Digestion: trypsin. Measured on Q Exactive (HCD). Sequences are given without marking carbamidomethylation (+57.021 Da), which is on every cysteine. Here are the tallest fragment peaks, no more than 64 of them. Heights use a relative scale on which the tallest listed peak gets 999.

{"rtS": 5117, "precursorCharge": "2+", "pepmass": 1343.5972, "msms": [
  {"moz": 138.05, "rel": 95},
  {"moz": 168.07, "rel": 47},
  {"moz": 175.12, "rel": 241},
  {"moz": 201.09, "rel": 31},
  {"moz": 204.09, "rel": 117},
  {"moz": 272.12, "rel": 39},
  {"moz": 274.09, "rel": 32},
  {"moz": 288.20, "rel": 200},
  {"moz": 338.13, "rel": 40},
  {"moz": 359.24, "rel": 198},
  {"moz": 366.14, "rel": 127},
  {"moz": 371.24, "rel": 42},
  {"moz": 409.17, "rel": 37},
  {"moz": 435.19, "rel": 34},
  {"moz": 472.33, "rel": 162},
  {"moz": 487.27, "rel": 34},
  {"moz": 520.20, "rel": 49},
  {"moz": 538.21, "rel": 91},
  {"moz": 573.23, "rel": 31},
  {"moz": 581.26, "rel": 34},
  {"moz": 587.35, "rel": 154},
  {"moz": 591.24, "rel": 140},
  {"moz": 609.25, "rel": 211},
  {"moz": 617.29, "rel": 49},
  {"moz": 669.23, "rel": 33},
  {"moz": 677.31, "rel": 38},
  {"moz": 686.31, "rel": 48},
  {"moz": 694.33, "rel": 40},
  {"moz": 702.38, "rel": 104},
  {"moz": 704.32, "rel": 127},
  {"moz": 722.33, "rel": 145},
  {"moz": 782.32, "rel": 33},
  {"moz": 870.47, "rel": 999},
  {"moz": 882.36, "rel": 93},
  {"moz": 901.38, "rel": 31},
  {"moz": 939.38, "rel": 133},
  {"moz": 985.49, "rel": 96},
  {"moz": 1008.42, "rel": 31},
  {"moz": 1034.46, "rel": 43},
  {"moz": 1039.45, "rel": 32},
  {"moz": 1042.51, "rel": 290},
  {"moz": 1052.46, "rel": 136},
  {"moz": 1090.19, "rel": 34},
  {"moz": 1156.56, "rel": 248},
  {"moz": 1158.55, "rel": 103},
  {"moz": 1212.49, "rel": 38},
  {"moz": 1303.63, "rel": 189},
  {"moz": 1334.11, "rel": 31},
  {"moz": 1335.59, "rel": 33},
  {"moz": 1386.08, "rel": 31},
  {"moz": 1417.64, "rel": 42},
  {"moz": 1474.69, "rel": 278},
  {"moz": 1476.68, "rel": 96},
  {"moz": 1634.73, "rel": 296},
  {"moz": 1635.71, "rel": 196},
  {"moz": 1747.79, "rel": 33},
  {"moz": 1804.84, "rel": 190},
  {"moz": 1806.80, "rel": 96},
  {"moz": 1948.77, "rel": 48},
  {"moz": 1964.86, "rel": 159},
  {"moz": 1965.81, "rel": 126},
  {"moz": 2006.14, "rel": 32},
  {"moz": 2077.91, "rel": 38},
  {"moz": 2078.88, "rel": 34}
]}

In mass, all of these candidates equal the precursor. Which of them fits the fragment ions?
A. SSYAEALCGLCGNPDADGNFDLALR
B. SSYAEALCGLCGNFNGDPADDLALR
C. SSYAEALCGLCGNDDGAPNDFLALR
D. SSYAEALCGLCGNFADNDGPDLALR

B, which is SSYAEALCGLCGNFNGDPADDLALR. Count of matched b and y ions: 21 for A, 26 for B, 20 for C and 22 for D.

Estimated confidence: 99%
Peak assignments:
ion	m/z
y1	175.12
int AE	201.09
int AEA	272.12
y2	288.20
b3	338.13
y3	359.24
b4	409.17
int YAEA	435.19
y4	472.33
b5-18	520.20
b5	538.21
y5	587.35
b6-18	591.24
b6	609.25
y6	702.38
b7-18	704.32
b7	722.33
y8	870.47
b8	882.36
b9	939.38
y9	985.49
b10-18	1034.46
y10	1042.51
b10	1052.46
y11	1156.56
b11	1212.49
y12	1303.63
y14	1474.69
y15	1634.73
y16	1747.79
y17	1804.84
y18	1964.86
y19	2077.91